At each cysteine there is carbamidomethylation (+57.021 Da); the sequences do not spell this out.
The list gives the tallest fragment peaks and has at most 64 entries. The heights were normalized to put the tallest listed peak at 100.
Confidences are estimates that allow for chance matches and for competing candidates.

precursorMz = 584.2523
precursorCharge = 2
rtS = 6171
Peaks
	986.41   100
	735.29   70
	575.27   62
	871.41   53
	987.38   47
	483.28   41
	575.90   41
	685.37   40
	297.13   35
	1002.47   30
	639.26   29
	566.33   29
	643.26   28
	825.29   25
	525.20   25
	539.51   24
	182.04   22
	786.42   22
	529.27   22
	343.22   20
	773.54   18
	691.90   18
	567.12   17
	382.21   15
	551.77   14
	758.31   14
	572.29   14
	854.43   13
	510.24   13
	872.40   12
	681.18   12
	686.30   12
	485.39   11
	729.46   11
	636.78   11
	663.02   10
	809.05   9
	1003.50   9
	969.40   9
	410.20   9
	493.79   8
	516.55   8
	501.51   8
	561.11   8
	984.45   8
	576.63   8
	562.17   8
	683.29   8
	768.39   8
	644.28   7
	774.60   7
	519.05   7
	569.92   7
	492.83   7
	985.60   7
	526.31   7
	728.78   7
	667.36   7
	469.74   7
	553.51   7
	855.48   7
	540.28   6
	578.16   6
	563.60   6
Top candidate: DVQWNDLDY
Probability correct: 0.99
Modifications: none
Formula: C52H70N12O19
Theoretical neutral mass: 1166.4880 Da
Error: +1.7 ppm
Share of listed intensity explained: 46%
Bond coverage: 6 of 8
Protein: Lysosomal alpha-glucosidase (GAA, P10253)
Taxon: Homo sapiens
Order not shown by the fragments: D1-Q3
Peak labels:
* 986.41 = b8
* 575.27 = p-H2O++
* 871.41 = b7
* 987.38 = b8 isotope
* 297.13 = y2
* 639.26 = y5
* 643.26 = b5
* 825.29 = y6
* 525.20 = y4
* 182.04 = y1
* 529.27 = b4
* 343.22 = b3
* 758.31 = b6
* 854.43 = b7-NH3
* 872.40 = b7 isotope
* 969.40 = b8-NH3
* 410.20 = y3
* 644.28 = b5 isotope
* 526.31 = y4 isotope
* 855.48 = b7-NH3 isotope

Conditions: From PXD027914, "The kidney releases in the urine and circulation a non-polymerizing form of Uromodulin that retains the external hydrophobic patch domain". The sample analysed here came from Homo sapiens. enzyme=chymotrypsin. Fragmentation = CID. Low-resolution MS/MS; allow 0.5 m/z on fragment masses.